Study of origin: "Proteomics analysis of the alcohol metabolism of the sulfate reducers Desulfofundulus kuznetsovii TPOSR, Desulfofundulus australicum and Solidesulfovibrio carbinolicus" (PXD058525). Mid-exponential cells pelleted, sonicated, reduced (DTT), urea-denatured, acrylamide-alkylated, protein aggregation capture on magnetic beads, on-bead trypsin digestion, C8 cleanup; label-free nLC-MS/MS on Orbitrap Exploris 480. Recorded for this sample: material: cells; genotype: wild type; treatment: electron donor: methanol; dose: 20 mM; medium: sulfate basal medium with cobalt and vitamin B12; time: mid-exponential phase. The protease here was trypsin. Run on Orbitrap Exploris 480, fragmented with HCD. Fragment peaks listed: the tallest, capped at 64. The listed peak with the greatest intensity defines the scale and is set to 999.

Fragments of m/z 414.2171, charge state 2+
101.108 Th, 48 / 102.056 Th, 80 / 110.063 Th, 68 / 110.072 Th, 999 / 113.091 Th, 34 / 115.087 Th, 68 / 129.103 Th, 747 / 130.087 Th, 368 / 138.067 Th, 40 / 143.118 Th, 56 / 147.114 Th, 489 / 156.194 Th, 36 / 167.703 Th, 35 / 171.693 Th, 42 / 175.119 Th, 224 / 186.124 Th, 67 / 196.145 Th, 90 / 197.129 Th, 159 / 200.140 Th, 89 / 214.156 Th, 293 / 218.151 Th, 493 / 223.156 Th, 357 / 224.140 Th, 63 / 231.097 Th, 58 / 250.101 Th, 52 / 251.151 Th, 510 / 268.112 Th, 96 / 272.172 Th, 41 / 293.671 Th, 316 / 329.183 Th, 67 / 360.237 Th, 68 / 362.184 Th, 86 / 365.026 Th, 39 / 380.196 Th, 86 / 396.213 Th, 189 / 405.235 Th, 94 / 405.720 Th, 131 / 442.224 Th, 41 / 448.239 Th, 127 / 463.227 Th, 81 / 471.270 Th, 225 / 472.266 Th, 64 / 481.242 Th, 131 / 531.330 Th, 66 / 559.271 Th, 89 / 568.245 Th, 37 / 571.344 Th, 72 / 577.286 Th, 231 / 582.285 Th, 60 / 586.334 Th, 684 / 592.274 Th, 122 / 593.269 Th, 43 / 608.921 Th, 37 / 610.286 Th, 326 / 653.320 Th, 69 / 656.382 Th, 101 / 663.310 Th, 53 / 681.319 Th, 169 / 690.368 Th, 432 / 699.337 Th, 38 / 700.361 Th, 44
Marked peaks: imm. H = 110.07; y1-H2O = 129.10; b2 = 251.15; y2 = 218.15; y1 = 147.11; y6 = 690.37; y1-NH3 = 130.09; a2 = 223.16; b5 = 610.29; y5 = 577.29; b6 = 681.32; b4 = 481.24; y4 = 448.24; b5-H2O = 592.27; y2-H2O = 200.14; y5-H2O = 559.27; b3 = 380.20; b3-H2O = 362.18; b4-H2O = 463.23; imm. E = 102.06; y3-H2O = 329.18; int ET = 231.10; b6-H2O = 663.31; imm. K = 101.11
Proposed peptide: HLETEAK, probability 0.99
Modifications: none
Theoretical neutral mass: 826.4185 Da
Error: +1.4 ppm
Matched intensity: 62%
Bond coverage: 6 of 6
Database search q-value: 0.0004
Precursor neutral mass: 826.420 Da
Stretches of unproven order: none